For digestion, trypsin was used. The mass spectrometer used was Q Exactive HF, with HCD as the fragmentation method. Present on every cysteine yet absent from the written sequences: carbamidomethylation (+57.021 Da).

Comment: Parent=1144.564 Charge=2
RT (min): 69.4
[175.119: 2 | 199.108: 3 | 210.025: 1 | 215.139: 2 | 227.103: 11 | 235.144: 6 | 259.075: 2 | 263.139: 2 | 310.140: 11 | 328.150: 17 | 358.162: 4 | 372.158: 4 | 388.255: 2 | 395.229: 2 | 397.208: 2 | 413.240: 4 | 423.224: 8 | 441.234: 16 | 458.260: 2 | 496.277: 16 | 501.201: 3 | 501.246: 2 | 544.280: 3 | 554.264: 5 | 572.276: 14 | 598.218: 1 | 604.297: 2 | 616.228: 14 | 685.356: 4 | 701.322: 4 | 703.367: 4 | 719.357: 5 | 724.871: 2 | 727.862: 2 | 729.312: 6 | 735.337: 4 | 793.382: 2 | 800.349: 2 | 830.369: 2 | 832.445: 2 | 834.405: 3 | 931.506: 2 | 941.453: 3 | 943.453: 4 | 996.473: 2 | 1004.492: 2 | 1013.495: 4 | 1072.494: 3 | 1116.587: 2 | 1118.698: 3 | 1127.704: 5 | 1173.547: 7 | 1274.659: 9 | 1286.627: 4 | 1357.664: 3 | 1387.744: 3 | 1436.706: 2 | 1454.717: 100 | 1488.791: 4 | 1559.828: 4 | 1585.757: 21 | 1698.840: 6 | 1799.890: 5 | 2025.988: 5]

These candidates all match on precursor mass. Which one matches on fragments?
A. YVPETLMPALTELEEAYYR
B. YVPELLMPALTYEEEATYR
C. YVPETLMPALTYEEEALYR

The answer is A.

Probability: 99%
Ion assignments: 175.119: y1 | 501.246: y3 | 701.322: y5 | 830.369: y6 | 943.453: y7 | 1072.494: y8 | 1173.547: y9 | 1286.627: y10 | 1357.664: y11 | 1454.717: y12 | 727.862: y12 2+ | 1585.757: y13 | 793.382: y13 2+ | 1698.840: y14 | 1799.890: y15 | 2025.988: y17 | 1013.495: y17 2+ | 263.139: b2 | 703.367: b6 | 834.405: b7 | 1436.706: y12-H2O | 1004.492: y17-H2O 2+ | 685.356: b6-H2O | 235.144: a2 | 199.108: int. PE-CO | 215.139: int. TL | 227.103: int. PE | 310.140: int. PET-H2O | 328.150: int. PET | 441.234: int. PETL | 572.276: int. PETLM